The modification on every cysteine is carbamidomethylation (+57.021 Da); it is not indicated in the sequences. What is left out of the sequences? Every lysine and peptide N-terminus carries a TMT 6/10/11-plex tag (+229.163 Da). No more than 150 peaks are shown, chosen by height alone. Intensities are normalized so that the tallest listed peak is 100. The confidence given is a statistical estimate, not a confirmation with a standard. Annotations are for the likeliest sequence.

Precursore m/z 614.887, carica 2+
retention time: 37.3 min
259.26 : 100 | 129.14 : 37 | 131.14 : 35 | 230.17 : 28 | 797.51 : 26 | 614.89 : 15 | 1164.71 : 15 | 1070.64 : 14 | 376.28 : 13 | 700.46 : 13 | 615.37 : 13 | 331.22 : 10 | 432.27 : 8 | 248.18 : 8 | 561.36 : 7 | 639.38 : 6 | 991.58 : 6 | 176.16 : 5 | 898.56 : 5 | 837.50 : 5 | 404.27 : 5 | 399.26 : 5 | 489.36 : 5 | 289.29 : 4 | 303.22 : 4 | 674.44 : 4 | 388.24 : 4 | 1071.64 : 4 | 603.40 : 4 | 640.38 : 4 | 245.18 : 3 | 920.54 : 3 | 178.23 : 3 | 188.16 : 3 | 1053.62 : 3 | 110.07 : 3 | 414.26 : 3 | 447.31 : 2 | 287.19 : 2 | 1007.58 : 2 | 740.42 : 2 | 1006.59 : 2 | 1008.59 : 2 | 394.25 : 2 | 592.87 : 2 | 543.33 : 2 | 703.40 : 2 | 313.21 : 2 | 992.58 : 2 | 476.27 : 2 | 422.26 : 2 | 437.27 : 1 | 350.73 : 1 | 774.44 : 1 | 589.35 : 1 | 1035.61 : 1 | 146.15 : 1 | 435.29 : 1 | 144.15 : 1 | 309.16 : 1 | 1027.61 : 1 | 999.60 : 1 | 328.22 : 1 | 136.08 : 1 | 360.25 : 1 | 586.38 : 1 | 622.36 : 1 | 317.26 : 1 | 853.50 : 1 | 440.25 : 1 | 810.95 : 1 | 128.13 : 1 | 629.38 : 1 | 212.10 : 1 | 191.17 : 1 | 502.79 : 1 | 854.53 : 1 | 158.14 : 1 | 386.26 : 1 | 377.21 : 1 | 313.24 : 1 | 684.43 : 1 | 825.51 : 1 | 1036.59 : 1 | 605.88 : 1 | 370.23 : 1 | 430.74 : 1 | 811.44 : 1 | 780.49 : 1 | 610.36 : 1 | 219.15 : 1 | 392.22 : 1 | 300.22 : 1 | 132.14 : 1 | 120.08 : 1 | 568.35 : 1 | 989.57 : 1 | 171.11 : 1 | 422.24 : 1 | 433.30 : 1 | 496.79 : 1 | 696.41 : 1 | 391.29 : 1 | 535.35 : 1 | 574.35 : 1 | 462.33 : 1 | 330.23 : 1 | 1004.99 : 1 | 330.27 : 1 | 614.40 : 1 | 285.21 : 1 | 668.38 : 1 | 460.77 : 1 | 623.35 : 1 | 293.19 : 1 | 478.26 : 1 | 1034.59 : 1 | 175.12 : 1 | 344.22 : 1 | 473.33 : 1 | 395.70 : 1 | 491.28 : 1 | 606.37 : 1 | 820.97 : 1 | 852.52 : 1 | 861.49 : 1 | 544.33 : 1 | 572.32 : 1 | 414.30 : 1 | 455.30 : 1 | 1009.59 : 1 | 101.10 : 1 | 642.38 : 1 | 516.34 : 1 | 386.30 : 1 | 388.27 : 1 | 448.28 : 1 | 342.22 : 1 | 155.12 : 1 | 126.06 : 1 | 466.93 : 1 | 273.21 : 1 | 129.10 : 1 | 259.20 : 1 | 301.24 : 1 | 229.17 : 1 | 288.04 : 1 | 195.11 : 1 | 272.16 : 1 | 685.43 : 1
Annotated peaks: y1 at 376.28 | y2 at 489.36 | y3 at 603.40 | y4 at 700.46 | y4++ at 350.73 | y5 at 797.51 | y5++ at 399.26 | y6 at 898.56 | b1 at 331.22 | b2 at 432.27 | b5 at 740.42 | b6 at 853.50 | y3-NH3 at 586.38 | y4-NH3++ at 342.22 | y5-NH3 at 780.49 | b2-H2O at 414.26 | a1 at 303.22 | a2 at 404.27 | precursor-H2O++ at 605.88 | precursor-NH3++ at 606.37 | precursor++ at 614.89 | PPN internal at 309.16 | tag ion at 230.17 | tag reporter at 128.13 | tag reporter at 129.14 | tag reporter at 131.14 | tag reporter iso1 at 132.14
Match: TTPPNLK
Conf.: very strong, 99%
Mods: only the fixed ones | Formula: C50[13C]8H99N11[15N]2O15 | Theoretical neutral mass: 1227.7593 Da | Bonds covered: 6 of 6 | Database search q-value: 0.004 | From protein: Negative regulator of genetic competence ClpC/MecB (clpC, P37571) | Position in protein: 408-414 | Taxon: Bacillus subtilis

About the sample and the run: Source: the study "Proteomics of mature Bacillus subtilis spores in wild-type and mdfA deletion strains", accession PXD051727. Organism of origin: Bacillus subtilis PY79. The sample: strain: PY79; material: mature spores; extract: high pH reversed-phase peptide fraction; fraction: 5. Protein digestion was performed with trypsin. MS instrument: Orbitrap Fusion.